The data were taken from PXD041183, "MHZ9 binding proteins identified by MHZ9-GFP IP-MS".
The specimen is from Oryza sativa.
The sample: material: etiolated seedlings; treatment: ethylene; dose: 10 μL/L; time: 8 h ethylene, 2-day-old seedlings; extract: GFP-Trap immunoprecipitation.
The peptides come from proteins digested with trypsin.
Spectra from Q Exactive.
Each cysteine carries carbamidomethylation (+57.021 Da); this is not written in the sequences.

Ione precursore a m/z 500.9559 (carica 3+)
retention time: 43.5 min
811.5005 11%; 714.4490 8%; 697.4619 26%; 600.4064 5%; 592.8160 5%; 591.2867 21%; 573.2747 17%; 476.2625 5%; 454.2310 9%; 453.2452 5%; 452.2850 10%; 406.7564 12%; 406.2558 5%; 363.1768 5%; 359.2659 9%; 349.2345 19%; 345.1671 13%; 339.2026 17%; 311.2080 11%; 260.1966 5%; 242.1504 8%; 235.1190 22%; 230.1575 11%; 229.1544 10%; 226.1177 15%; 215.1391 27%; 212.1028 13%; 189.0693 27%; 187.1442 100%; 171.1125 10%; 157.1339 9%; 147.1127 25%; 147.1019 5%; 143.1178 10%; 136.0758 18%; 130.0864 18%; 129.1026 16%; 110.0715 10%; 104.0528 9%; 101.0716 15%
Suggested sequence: HPQIDVPNLQVIK
Conf.: very strong, 99%
Could also be: nothing close
Mods: none
Formula: C68H113N19O19
Precursor mass error: -0.1 ppm
Explained intensity: 40%
Bond coverage: 10 of 12
From protein: Small ribosomal subunit protein eS10z (RPS10-1, P0DKK8)
Residues: 32-44
Peak annotations: y1+ 147.1127 | b2+ 235.1190 | b5+ 591.2867 | y1-NH3+ 130.0864 | b5-H2O+ 573.2747 | internal PQI 339.2026 | y1-H2O+ 129.1026 | imm. Q 101.0716 | b3-H2O+ 345.1671 | y7+ 811.5005 | imm. H 110.0715 | internal PQID 454.2310 | y3+ 359.2659 | y6+ 714.4490 | y7++ 406.2558 | internal PNLQ 453.2452 | b3+ 363.1768 | y2+ 260.1966 | y5+ 600.4064 | b4+ 476.2625